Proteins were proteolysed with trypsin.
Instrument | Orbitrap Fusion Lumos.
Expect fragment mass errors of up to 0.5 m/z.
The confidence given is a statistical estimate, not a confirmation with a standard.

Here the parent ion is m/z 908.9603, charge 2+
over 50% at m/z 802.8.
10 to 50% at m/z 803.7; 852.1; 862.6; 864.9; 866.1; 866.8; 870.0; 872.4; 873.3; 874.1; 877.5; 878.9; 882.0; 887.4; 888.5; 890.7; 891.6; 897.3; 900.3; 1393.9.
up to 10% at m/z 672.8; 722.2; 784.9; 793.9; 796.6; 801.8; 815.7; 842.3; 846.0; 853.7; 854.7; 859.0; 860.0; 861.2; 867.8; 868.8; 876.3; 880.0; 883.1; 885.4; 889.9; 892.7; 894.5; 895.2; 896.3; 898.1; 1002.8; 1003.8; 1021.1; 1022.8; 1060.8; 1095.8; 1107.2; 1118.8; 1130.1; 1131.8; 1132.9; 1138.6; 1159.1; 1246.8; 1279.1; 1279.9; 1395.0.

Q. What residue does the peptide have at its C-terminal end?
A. K, that is, lysine.

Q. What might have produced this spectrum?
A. VNPIDFENSEGNLGLAK
Match confidence: very strong, 99%
Next best: none found

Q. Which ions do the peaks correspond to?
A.
m/z 672.8: y7
m/z 801.8: y8
m/z 802.8: y15++
m/z 815.7: b7
m/z 888.5: y9
m/z 900.3: precursor-H2O++
m/z 1002.8: y10
m/z 1003.8: y10 iso1
m/z 1131.8: y11
m/z 1393.9: y13
m/z 1395.0: y13 iso1

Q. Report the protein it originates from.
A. Adenylosuccinate lyase (SELMODRAFT_82092, D8QZE4), residues 312 to 328; number of other genes with the same peptide: 1.

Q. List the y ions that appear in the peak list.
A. y7, y8, y9, y10, y11, y13 and y15.

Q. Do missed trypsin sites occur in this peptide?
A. None present.

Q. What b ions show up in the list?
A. b7.